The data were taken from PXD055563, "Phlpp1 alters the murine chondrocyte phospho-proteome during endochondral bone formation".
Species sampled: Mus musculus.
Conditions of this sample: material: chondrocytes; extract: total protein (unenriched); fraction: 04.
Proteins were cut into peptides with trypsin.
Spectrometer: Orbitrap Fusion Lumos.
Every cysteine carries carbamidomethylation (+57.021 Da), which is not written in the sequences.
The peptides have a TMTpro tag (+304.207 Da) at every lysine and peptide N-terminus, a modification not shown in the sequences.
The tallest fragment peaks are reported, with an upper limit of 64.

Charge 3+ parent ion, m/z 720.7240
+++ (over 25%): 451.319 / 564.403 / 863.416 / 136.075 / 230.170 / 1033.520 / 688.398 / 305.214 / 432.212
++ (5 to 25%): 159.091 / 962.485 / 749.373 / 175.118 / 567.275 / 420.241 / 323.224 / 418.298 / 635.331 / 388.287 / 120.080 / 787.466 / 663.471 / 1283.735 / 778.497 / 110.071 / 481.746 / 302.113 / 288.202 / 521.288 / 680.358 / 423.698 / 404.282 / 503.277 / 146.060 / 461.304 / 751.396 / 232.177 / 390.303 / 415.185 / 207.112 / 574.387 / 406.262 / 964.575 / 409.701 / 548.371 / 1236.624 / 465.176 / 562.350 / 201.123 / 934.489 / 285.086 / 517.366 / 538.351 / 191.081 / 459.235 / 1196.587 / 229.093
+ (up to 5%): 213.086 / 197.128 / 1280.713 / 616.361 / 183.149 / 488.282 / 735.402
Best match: DTNNNVAYWDVLK
Confidence: very strong
Elemental formula: C85[13C]14H152N20[15N]4O29
Theoretical neutral mass: 2159.1508 Da
Share of listed intensity explained: 52%
Bond coverage: 12 of 12
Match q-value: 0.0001
Protein match: WD repeat-containing protein 48 (Wdr48, Q8BH57)
Position in protein: 379-391
Taxon: Mus musculus
Precursor neutral mass: 2159.150 Da
Order taken from the database: none
Fragment annotation:
m/z 451.32: y1
m/z 564.40: y2
m/z 663.47: y3
m/z 778.50: y4
m/z 964.58: y5
m/z 420.24: b1
m/z 521.29: b2
m/z 635.33: b3
m/z 749.37: b4
m/z 863.42: b5
m/z 962.49: b6
m/z 1033.52: b7
m/z 1196.59: b8
m/z 1280.71: y8-NH3
m/z 503.28: b2-H2O
m/z 934.49: a6
m/z 229.09: int. NN
m/z 302.11: int. WD
m/z 465.18: int. YWD
m/z 136.08: Imm-Y
m/z 159.09: Imm-W
m/z 305.21: whole tag